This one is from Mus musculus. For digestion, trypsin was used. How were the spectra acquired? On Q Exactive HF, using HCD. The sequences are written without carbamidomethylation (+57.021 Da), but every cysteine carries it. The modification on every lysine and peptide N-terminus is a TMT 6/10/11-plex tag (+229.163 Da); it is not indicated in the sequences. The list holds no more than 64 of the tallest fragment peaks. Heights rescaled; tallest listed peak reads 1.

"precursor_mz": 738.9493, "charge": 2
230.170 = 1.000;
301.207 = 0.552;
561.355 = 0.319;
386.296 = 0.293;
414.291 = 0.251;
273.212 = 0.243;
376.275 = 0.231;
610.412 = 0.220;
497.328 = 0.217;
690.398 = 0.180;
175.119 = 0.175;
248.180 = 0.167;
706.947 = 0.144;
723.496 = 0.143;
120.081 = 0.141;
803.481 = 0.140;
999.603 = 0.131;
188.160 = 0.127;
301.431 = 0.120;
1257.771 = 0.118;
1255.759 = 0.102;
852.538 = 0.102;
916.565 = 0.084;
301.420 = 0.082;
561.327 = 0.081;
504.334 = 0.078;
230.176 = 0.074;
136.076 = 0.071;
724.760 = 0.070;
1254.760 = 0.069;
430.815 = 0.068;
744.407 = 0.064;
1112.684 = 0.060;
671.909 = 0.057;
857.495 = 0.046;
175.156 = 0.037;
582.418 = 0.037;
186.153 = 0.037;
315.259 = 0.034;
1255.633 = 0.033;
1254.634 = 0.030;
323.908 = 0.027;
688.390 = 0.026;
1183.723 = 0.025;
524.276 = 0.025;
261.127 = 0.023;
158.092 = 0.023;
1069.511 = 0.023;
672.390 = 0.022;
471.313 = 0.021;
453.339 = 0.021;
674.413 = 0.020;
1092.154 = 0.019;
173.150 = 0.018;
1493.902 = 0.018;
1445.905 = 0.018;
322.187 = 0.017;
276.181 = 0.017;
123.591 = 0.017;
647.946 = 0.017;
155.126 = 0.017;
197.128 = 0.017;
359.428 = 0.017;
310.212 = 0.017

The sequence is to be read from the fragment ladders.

The neutral mass is 1475.884 Da for the 2+ precursor at m/z 738.9493.

The y series goes from the C-terminus, and its starting value is water plus a proton (19.018):
y1 376.275: +357.257 = K(+229.16)
y2 504.334: +128.059 = Q
y3 561.355: +57.021 = G
y4 690.398: +129.043 = E
y5 803.481: +113.083 = L/I
y6 916.565: +113.084 = L/I
From: last y ion; to: whole peptide (MH+); difference: 560.33 = a gap of unknown composition

b series, N-terminal end first, starting from the mass of a proton (1.007):
b1 301.207: +300.200 = A with the terminal +229.16
b2 414.291: +113.084 = L/I
b3 561.327: +147.036 = M(+15.99)
b4 674.413: +113.086 = L/I

Spectrum assigned to AIM[Oxidation]LLEGQK (calc. 1475.879 Da). The ladders do not distinguish L from I.

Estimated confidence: 0.99
Peak annotations: [(230.170, "intact tag"), (273.212, "a1"), (301.207, "b1"), (376.275, "y1"), (386.296, "a2"), (414.291, "b2"), (497.328, "b3-CH4SO"), (504.334, "y2"), (561.327, "b3"), (561.355, "y3"), (610.412, "b4-CH4SO"), (672.390, "y4-H2O"), (674.413, "b4"), (690.398, "y4"), (706.947, "precursor-CH4SO 2+"), (723.496, "b5-CH4SO"), (803.481, "y5"), (852.538, "b6-CH4SO"), (916.565, "y6"), (999.603, "y7-CH4SO"), (1112.684, "y8-CH4SO")]